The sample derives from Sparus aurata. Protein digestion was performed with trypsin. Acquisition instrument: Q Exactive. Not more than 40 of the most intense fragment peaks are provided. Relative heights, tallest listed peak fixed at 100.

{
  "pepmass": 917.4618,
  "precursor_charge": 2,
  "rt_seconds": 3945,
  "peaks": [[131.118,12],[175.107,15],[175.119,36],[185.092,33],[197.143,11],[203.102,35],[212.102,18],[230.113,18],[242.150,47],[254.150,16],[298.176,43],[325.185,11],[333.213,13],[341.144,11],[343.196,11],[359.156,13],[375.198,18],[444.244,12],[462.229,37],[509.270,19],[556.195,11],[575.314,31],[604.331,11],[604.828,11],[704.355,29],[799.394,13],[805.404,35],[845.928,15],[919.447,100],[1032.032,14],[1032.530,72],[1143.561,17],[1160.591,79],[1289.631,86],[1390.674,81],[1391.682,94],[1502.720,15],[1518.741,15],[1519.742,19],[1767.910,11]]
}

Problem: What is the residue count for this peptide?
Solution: Residue count: 16.

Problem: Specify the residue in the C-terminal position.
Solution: Arginine, R.

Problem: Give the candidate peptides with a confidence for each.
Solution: TTLQTEQLNTELSAER (almost certain, 99%)

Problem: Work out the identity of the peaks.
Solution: 175.107 [a2] | 175.119 [y1] | 185.092 [b2-H2O] | 203.102 [b2] | 212.102 [internal-QT-H2O] | 230.113 [internal-QT] | 242.150 [internal-LQ] | 298.176 [b3-H2O] | 325.185 [internal-TLQ-H2O] | 341.144 [internal-QTE-H2O] | 343.196 [internal-TLQ] | 359.156 [internal-QTE] | 375.198 [y3] | 444.244 [b4] | 462.229 [y4] | 575.314 [y5] | 704.355 [y6] | 805.404 [y7] | 919.447 [y8] | 1032.530 [y9] | 1143.561 [y10-NH3] | 1160.591 [y10] | 1289.631 [y11] | 1390.674 [y12] | 1391.682 [y12 isotope] | 1518.741 [y13] | 1519.742 [y13 isotope]

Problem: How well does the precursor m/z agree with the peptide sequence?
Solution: Using the theoretical m/z of 917.4631, one obtains an error of -1.4 ppm.